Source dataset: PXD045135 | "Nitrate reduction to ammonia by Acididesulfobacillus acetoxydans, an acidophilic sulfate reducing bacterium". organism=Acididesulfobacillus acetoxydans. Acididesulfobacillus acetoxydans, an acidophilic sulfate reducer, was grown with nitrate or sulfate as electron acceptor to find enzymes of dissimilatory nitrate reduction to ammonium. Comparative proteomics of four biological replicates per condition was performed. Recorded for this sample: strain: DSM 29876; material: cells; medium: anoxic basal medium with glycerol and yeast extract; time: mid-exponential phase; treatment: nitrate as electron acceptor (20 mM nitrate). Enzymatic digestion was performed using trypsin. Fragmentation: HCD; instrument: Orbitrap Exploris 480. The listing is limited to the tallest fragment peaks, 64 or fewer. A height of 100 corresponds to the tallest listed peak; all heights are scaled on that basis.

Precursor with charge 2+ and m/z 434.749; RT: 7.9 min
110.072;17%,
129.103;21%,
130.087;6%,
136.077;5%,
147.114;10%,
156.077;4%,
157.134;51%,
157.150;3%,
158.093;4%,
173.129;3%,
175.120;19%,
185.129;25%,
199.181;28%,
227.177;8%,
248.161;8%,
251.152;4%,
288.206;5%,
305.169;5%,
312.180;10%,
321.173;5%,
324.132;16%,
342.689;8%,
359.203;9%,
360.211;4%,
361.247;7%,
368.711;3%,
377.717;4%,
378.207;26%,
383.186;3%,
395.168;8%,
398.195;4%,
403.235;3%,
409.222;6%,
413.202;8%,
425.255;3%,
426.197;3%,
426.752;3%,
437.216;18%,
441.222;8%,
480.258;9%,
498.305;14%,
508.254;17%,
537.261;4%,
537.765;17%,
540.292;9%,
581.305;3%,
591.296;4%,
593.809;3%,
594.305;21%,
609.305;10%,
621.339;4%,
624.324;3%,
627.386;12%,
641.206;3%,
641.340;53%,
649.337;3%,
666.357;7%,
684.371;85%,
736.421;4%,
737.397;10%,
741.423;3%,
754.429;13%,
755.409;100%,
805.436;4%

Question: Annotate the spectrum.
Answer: y1 +K = 147.114 | y2 +T = 248.161 | y3 +L = 361.247 | y4 +H = 498.305 | y6 +GE = 684.371 | y6^2 = 342.689 | y7 +A = 755.409 | y7^2 = 378.207 | b2 +LA = 185.129 | b5 +GEH = 508.254 | b6 +L = 621.339 | y1-H2O = 129.103 | y1-NH3 = 130.087 | y5-H2O^2 = 305.169 | y6-H2O = 666.357 | y7-H2O = 737.397 | a2 = 157.134 | a5 = 480.258 | HL internal = 251.152 | GEH internal = 324.132 | AGEH internal = 395.168 | GEHL internal = 437.216 | imm(H) = 110.072

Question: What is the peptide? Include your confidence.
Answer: LAGEHLTK (99%)

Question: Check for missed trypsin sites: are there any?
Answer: No site was missed.

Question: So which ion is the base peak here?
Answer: That's y7 at m/z 755.409, in other words the last 7 residues (AGEHLTK), charge 1+.

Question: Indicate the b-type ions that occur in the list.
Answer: b2, b5 and b6.